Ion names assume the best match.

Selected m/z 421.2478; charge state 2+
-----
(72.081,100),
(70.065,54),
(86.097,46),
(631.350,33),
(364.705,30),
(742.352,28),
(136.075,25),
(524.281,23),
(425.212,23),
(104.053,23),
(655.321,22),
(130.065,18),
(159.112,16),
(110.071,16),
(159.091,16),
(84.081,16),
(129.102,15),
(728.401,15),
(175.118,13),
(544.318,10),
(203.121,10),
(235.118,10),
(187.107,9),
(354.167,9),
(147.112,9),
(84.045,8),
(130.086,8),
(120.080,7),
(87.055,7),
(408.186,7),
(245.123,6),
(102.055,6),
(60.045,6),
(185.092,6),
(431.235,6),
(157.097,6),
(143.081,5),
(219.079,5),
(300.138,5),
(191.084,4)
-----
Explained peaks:
70.065,imm(P)
86.097,imm(L/I)
631.350,y(5)
364.705,y(6) 2+
728.401,y(6)
175.118,y(1)
544.318,y(4)
84.045,imm(Q-NH3)
60.045,imm(S)
431.235,y(3)
Hits:
1. IPSLQQR | firm, 99%
Modifications: none | Molecular formula: C36H64N12O11 | Matched intensity: 32% | Bonds covered: 5 of 6 | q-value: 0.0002 | Order taken from the database: none

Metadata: Sampled organism(s): Mytilus edulis. The sample: material: digestive gland mitochondria; extract: phosphoprotein enrichment; treatment: normoxic control. Peptides were generated by digestion with trypsin. Acquisition was done on Q Exactive.